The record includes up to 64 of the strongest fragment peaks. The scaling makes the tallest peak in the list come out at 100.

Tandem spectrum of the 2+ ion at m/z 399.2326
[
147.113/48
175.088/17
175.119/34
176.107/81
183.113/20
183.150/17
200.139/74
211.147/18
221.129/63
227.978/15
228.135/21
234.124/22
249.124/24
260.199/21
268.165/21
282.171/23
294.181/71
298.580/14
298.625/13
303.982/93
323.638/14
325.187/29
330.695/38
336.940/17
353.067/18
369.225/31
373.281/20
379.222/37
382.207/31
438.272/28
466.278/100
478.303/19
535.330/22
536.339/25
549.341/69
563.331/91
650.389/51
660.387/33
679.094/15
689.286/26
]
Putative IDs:
  FTAAIFK (0.99)
PTMs: none | Molecular formula: C40H60N8O9 | Mass error: +2.9 ppm | Bond coverage: 5 of 6 | Source protein: Alpha-1,3/1,6-mannosyltransferase ALG2 (ALG2, A0AAA9T9B7) | Location: 179-185 | Stretches of unproven order: A4-I5
Fragment matches:
147.113	y1
294.181	y2
478.303	y4
549.341	y5
650.389	y6
249.124	b2
221.129	a2

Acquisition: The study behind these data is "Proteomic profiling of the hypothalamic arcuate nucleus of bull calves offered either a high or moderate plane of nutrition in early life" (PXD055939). Taxon: Bos taurus. Protease: trypsin. Fragmentation: HCD; instrument: Q Exactive HF.